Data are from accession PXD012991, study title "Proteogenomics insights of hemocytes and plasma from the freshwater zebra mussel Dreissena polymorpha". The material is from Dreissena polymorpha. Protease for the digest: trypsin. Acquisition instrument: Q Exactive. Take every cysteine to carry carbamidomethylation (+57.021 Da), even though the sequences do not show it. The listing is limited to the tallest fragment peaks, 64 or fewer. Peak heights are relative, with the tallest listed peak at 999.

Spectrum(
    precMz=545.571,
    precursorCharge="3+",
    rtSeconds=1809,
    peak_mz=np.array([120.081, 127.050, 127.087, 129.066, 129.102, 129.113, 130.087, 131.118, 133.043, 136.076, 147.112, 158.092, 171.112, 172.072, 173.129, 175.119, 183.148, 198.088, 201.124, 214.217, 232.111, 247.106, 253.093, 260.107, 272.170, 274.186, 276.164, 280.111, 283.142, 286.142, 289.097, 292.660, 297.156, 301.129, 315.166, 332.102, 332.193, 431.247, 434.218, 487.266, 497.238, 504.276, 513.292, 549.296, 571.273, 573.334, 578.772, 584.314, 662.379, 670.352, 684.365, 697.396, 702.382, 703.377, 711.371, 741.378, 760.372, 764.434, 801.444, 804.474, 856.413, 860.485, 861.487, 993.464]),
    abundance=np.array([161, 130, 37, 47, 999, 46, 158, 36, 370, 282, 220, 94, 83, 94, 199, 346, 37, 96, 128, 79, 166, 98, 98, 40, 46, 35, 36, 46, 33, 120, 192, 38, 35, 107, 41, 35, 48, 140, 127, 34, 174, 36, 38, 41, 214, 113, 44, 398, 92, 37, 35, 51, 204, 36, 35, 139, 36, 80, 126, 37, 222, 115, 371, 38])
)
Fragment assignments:
* 120.081 = imm(F)
* 129.113 = imm(R)
* 133.043 = imm(C(cam))
* 136.076 = imm(Y)
* 158.092 = y1-NH3
* 172.072 = b2
* 175.119 = y1
* 274.186 = y2
* 286.142 = y4 2+
* 332.102 = b3
* 434.218 = y3
* 497.238 = y8 2+
* 571.273 = y4
* 578.772 = y9 2+
* 670.352 = y5
* 741.378 = y6
* 856.413 = y7
* 993.464 = y8
Hits:
#1 GNCFYHDAVHCVR (0.99)
Formula: C69H99N23O20S2
Cleavages seen: 11 of 12
Protein's organism: Dreissena polymorpha
Order not shown by the fragments: G1-N2